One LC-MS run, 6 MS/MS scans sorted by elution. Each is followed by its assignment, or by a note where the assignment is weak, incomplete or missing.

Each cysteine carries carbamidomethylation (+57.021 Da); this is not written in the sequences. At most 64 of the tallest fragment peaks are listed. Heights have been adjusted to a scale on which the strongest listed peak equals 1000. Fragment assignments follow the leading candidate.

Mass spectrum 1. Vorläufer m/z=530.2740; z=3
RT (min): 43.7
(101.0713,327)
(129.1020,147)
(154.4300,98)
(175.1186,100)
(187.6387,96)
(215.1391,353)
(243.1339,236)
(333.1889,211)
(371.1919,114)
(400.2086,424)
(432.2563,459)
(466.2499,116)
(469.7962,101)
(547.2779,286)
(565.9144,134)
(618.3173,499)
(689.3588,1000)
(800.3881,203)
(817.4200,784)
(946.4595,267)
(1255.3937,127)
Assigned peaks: no ion series assigned
Candidate: unassigned
Neutral mass: 1587.800 Da

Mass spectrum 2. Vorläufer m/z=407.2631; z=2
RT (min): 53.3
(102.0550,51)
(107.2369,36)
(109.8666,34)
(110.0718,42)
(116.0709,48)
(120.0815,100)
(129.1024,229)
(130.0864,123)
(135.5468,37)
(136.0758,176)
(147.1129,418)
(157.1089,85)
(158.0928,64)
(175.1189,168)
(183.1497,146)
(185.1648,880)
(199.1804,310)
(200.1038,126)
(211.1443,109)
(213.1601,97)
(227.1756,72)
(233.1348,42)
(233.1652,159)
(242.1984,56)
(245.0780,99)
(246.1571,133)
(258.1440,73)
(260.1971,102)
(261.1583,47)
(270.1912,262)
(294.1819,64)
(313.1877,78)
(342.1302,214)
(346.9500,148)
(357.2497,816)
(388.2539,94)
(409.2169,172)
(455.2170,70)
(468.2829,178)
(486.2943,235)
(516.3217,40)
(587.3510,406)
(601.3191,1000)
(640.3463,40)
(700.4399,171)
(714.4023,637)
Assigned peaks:
147.1129  y1 +K
388.2539  y3 +LQ
516.3217  y4 +Q
587.3510  y5 +A
294.1819  y5²⁺
700.4399  y6 +I
227.1756  b2 +II
129.1024  y1-H2O
130.0864  y1-NH3
258.1440  y2-NH3
199.1804  a2
313.1877  internal IAQ
Candidate: IIAQLQK - fairly high
Theoretical neutral mass: 812.5120 Da | Share of listed intensity explained: 24% | Source protein: Peroxisomal membrane protein PEX17 (PEX17, P40155) | Neutral mass: 812.512 Da
Looks chimeric with: VIDEPIK, charge 2, m/z 407.24; its peaks: b2 213.1601, y2 260.1971, y3 357.2497, y4 486.2943, y5 601.3191, y6 714.4023

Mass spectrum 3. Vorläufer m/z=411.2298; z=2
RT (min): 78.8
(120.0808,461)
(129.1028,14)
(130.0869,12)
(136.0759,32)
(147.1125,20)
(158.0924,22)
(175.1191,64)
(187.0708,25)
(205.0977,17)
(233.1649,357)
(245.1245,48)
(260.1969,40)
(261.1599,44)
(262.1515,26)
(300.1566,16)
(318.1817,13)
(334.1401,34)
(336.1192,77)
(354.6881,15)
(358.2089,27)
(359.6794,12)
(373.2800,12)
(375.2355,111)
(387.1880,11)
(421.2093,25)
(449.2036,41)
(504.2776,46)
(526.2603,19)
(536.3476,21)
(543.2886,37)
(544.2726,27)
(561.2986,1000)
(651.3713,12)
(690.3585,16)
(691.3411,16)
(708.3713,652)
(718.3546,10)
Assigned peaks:
147.1125  y1 +K
261.1599  y3 +GG
318.1817  y4 +G
708.3713  y7 +IYN
354.6881  y7²⁺
504.2776  b4
561.2986  b5 +G
129.1028  y1-H2O
130.0869  y1-NH3
691.3411  y7-NH3
543.2886  b5-H2O
544.2726  b5-NH3
136.0759  Imm-Y
Candidate: LIYNGGGK - very low
Neutral mass: 820.445 Da
Looks chimeric with: IGDYILK, charge 2, m/z 411.24; its peaks: y2 260.1969, y3 373.2800, b4 449.2036, y4 536.3476, y5 651.3713

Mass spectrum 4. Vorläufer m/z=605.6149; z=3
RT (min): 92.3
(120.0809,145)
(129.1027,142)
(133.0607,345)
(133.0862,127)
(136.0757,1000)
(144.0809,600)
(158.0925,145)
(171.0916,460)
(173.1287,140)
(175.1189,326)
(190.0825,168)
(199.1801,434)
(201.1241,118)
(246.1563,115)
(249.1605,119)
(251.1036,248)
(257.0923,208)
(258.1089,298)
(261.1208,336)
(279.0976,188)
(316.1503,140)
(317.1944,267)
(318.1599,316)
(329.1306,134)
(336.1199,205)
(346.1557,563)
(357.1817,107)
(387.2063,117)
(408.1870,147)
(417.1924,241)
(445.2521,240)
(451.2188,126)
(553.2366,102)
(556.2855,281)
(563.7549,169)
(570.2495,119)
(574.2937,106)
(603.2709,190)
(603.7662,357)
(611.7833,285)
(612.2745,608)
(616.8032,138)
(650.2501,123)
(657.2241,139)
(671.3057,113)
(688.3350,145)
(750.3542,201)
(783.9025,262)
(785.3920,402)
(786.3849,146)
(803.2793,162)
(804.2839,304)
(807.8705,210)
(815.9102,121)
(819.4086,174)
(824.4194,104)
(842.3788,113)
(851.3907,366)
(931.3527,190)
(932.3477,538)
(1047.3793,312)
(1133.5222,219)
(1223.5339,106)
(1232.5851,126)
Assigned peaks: no ion series assigned
Candidate: no reliable match
Neutral mass: 1813.823 Da

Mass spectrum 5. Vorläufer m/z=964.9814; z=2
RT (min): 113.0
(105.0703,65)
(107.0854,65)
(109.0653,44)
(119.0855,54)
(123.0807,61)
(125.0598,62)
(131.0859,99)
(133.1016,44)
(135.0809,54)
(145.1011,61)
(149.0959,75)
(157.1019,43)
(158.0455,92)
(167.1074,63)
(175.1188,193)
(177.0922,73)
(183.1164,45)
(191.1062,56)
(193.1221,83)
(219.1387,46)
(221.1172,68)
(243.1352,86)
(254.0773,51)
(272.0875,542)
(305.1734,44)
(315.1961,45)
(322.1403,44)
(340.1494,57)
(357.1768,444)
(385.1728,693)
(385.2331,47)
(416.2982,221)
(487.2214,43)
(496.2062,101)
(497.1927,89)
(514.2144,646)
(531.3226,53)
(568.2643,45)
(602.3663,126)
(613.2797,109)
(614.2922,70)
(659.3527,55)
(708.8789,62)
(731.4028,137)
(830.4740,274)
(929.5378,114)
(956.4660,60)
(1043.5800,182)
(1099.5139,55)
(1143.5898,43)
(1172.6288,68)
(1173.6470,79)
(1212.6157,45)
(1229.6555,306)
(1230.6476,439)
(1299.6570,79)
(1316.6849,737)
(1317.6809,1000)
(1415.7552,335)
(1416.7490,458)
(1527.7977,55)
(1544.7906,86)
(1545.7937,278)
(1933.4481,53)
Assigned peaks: no ion series assigned
Candidate: none found
Neutral mass: 1927.948 Da

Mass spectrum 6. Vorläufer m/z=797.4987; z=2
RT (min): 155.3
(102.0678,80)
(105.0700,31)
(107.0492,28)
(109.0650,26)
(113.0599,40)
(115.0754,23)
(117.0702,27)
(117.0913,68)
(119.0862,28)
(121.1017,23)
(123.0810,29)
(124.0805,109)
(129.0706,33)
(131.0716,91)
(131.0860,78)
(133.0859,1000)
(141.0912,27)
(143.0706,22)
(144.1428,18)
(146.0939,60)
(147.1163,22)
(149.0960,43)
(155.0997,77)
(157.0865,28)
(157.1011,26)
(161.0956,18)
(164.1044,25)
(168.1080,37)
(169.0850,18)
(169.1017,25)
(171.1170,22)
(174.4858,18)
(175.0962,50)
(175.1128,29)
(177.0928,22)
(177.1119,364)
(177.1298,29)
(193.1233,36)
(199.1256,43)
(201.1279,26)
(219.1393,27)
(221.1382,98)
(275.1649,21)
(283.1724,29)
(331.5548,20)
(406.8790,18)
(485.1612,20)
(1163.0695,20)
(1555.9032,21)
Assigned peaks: no ion series assigned
Candidate: unknown
Neutral mass: 1592.983 Da

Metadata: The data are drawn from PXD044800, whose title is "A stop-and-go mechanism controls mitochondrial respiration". The sample comes from Saccharomyces cerevisiae. Experimental condition: material: mitochondria. Cleaved with trypsin. The instrument was Orbitrap Exploris 480.